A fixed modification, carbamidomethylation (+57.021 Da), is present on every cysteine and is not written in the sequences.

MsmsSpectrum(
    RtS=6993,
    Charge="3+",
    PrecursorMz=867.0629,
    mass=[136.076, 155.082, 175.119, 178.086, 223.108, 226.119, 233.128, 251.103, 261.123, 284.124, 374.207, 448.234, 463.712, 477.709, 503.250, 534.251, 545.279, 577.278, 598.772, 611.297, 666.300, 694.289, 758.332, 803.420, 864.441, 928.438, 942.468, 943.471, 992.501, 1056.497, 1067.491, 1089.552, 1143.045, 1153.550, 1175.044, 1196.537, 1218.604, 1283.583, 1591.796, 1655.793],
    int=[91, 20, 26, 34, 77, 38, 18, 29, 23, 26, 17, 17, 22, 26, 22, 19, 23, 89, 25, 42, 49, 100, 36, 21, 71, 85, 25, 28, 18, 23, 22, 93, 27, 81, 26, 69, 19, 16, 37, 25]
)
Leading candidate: YSPGESWHPYLEPQGLM[+15.9949]YCLR (prob. 0.90)
Formula: C118H167N29O34S2
Monoisotopic mass: 2598.1672 Da
Mass error: -0.1 ppm
Matched intensity: 69%
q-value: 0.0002
From protein: Chordin-like protein 2 (CHRDL2, Q6WN34)
Residues: 40-60
Protein's organism: Homo sapiens
Peak annotations: imm Y 136.076; int. PG 155.082; y1 175.119; a2 223.108; int. PQ 226.119; int. PY-CO 233.128; b2 251.103; int. PY 261.123; int. PGE 284.124; int. PYL 374.207; y3 448.234; int. PYLE 503.250; y9-CH4SO(2+) 545.279; y9(2+) 577.278; y4 611.297; y5 758.332; y7-CH4SO 864.441; y7 928.438; y8-CH4SO 992.501; y8 1056.497; y9-CH4SO 1089.552; y19-CH4SO(2+) 1143.045; y9 1153.550; y19(2+) 1175.044; y13-CH4SO 1591.796; y13 1655.793

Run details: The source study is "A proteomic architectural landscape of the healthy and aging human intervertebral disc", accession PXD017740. Material from Homo sapiens was analysed. Pulverised disc tissue extracted with 4M GuHCl, ethanol precipitated, reduced/alkylated, trypsin/LysC digested, high-pH reversed-phase fractionated into 4 fractions; nanoLC C18 50 cm, Orbitrap Fusion Lumos, positive DDA, HCD, label-free MaxQuant LFQ. Recorded for this sample: material: intervertebral disc; extract: 4M guanidine hydrochloride extract, tryptic peptides; fraction: high pH reversed-phase fraction 2. For digestion, trypsin was used. Acquired on Orbitrap Fusion Lumos with HCD.